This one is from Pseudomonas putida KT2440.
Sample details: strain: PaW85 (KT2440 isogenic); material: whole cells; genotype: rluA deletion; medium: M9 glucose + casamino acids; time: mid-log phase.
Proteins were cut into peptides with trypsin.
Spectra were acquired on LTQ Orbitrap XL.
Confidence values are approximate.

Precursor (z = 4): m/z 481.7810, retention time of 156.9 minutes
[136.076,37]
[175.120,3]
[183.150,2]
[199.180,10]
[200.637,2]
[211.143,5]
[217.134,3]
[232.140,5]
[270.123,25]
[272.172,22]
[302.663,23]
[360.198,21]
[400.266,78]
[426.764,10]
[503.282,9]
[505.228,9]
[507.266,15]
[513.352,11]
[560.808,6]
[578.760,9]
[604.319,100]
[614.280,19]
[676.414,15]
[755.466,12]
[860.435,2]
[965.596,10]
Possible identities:
1. ILKATIDPLVGAQPFQGR, 50%
2. IIKATIDPLVGAQPFQGR, 50%
Measured neutral mass: 1923.095 Da
Ions assigned (best match):
* 175.12 = y1
* 183.15 = PL-CO internal
* 199.18 = a2
* 211.14 = PL internal
* 232.14 = y2
* 302.66 = y5 2+
* 360.20 = y3
* 426.76 = b8 2+
* 507.27 = y4
* 604.32 = y5
* 755.47 = b7
* 860.44 = y8
* 965.60 = b9